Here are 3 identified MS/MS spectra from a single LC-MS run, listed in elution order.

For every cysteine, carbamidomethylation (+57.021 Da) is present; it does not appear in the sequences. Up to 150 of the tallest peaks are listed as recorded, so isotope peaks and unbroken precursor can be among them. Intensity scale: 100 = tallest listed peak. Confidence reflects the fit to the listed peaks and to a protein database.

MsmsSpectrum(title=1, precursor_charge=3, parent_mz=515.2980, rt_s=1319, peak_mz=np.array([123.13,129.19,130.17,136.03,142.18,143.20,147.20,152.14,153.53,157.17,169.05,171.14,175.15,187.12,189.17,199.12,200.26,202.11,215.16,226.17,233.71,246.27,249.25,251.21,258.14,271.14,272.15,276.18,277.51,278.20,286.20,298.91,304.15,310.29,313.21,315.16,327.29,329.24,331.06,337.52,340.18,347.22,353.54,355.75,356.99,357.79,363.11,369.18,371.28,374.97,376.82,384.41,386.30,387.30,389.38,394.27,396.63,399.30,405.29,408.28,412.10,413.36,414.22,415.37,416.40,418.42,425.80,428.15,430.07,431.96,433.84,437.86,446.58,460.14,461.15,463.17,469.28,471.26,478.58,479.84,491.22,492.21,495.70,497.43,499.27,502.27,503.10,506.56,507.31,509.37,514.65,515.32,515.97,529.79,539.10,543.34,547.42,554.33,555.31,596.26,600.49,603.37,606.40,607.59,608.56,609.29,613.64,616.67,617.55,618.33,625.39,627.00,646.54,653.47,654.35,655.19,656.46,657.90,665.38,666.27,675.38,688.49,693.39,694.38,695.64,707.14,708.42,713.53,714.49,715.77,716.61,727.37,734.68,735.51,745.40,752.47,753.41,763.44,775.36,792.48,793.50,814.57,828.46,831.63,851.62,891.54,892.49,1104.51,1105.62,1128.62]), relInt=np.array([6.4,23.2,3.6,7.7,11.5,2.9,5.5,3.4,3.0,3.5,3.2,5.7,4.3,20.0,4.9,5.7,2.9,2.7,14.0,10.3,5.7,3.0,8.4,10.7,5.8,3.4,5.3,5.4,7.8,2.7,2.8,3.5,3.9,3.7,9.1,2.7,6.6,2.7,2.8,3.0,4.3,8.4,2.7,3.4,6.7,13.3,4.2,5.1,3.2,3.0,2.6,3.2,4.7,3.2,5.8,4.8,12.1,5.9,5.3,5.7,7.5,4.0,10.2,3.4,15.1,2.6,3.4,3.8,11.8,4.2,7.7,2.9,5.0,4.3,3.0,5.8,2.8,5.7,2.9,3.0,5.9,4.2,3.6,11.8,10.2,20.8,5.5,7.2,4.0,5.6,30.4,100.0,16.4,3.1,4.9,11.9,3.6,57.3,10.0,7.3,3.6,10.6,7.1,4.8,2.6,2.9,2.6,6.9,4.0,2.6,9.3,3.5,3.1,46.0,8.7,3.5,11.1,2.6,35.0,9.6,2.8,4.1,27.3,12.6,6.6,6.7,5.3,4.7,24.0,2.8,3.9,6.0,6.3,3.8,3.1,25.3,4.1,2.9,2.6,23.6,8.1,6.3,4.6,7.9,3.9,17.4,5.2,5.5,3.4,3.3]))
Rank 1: RVLQGVVVSDKTDK
Certainty: high, 99%
Calculated monoisotopic mass: 1542.8730 Da | Cleavages seen: 8 of 13 | Taxon: Methylorubrum extorquens
Annotation: [(147.20, "y1"), (491.22, "y4"), (606.40, "y5"), (693.39, "y6"), (347.22, "y6^2"), (792.48, "y7"), (891.54, "y8"), (446.58, "y8^2"), (497.43, "b4"), (249.25, "b4^2"), (554.33, "b5"), (653.47, "b6"), (327.29, "b6^2"), (752.47, "b7"), (376.82, "b7^2"), (851.62, "b8"), (675.38, "y6-18"), (129.19, "a1 or y1-18"), (509.37, "precursor-18^3"), (555.31, "b5 isotope"), (654.35, "b6 isotope"), (753.41, "b7 isotope"), (793.50, "y7 isotope"), (892.49, "y8 isotope")]

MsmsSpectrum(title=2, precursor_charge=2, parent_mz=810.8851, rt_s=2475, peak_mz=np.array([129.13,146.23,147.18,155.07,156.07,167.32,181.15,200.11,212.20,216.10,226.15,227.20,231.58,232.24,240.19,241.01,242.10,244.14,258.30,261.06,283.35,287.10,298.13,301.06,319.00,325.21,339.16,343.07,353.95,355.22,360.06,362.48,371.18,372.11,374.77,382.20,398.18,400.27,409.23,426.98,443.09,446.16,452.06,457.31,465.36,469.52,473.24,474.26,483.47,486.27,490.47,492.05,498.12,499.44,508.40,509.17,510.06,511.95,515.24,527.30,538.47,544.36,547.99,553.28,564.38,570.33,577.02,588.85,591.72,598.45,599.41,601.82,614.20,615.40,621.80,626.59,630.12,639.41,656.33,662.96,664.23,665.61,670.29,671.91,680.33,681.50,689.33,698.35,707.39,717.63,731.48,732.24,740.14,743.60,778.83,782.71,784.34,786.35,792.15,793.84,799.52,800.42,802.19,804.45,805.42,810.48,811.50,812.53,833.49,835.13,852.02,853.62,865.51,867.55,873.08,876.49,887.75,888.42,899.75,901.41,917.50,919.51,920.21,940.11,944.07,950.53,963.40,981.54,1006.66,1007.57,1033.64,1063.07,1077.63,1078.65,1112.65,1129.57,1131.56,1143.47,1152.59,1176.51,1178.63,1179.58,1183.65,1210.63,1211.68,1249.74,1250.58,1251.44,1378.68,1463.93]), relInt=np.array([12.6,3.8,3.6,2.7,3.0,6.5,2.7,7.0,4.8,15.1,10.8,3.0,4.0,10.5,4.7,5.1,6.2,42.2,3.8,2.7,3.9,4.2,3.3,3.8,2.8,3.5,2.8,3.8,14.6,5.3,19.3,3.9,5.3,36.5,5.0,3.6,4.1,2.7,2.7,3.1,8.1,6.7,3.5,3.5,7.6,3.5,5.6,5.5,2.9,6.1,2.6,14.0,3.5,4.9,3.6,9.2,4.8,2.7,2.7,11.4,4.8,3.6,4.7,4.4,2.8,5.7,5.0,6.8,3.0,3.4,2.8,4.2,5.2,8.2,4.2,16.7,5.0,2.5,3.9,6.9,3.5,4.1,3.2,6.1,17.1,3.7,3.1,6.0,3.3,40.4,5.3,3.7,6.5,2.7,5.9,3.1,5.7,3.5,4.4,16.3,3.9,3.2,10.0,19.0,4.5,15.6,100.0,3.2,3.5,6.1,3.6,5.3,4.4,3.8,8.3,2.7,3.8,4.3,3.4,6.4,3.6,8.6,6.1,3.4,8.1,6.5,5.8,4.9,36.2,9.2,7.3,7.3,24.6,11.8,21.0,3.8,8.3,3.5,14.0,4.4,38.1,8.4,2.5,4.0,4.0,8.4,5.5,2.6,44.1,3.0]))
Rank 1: NEQATASDSPFIQGR
Certainty: high, 99%
Calculated monoisotopic mass: 1619.7540 Da | Cleavages seen: 11 of 14
Annotation: [(232.24, "y2"), (360.06, "y3"), (473.24, "y4"), (717.63, "y6"), (804.45, "y7"), (919.51, "y8"), (1006.66, "y9"), (1077.63, "y10"), (1178.63, "y11"), (1249.74, "y12"), (689.33, "y13^2"), (244.14, "b2"), (372.11, "b3"), (443.09, "b4"), (544.36, "b5"), (615.40, "b6"), (786.35, "y7-18"), (226.15, "b2-18"), (355.22, "b3-17"), (527.30, "b5-17"), (598.45, "b6-17"), (1131.56, "b11-17"), (216.10, "a2"), (876.49, "a9"), (802.19, "precursor-18^2"), (805.42, "y7 isotope"), (1007.57, "y9 isotope"), (1078.65, "y10 isotope"), (1179.58, "y11 isotope"), (1250.58, "y12 isotope")]

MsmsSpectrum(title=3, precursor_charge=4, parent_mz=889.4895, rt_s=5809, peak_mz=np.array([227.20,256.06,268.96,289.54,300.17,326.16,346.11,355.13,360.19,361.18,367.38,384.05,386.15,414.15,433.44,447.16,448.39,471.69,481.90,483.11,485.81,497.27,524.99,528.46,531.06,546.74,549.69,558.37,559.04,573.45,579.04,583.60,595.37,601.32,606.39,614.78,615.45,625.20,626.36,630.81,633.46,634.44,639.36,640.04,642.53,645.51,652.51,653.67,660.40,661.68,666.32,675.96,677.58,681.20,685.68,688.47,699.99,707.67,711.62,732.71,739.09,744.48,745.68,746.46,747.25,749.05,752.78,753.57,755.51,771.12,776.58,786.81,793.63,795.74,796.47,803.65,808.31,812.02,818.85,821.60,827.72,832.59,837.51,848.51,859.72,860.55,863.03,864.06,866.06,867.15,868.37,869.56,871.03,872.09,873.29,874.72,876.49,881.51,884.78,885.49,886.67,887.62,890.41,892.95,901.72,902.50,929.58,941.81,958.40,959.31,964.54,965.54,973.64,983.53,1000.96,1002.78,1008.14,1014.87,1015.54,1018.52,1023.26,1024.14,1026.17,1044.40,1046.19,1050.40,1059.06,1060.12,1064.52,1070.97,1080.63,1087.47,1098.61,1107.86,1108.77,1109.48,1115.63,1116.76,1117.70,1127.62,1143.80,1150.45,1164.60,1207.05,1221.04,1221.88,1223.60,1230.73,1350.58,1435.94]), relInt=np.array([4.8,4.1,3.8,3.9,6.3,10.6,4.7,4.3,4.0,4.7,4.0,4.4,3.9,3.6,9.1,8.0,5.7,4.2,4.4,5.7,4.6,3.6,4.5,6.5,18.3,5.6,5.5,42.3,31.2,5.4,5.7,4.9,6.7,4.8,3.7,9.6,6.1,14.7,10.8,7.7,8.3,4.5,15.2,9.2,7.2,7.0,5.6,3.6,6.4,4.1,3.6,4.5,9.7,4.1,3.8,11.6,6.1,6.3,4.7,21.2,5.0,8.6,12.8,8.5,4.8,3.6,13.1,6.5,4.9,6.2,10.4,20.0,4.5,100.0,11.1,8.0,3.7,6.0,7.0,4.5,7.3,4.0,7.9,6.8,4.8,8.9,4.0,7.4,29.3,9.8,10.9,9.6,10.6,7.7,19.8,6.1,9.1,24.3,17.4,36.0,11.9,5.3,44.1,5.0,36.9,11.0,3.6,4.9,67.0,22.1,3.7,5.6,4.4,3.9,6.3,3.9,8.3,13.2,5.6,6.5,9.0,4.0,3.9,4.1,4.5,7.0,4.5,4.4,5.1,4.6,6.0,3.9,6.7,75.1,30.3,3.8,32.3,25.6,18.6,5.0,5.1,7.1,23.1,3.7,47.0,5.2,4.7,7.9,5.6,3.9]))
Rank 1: RNVRPLEPGAGLDLTPDLLADILPGTGAVSVSANR
Certainty: high, 99%
Calculated monoisotopic mass: 3553.9216 Da | Cleavages seen: 15 of 34 | Taxon: Methylorubrum extorquens
Annotation: [(360.19, "y3"), (447.16, "y4"), (633.46, "y6"), (803.65, "y8"), (860.55, "y9"), (1018.52, "y11"), (1115.63, "y12"), (558.37, "y12^2"), (614.78, "y13^2"), (433.44, "b7^2"), (688.47, "b13^2"), (795.74, "b15^2"), (901.72, "b17^2"), (958.40, "b18^2"), (639.36, "b18^3"), (1014.87, "b19^2"), (1107.86, "b21^2"), (1164.60, "b22^2"), (776.58, "b22^3"), (1221.04, "b23^2"), (634.44, "y6 isotope"), (1116.76, "y12 isotope")]

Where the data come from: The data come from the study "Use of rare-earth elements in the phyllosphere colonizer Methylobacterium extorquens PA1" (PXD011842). Origin (species): Methylorubrum extorquens PA1. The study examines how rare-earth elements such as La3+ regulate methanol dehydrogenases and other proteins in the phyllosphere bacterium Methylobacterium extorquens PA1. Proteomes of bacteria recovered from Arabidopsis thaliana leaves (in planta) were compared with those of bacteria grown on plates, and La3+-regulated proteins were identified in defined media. Sample conditions: strain: PA1; material: bacterial cells; setting: in planta (Arabidopsis thaliana phyllosphere). The peptides result from digestion with trypsin. The measurements used Orbitrap Fusion as the mass spectrometer and HCD for fragmentation. Fragment tolerance: 0.5 m/z.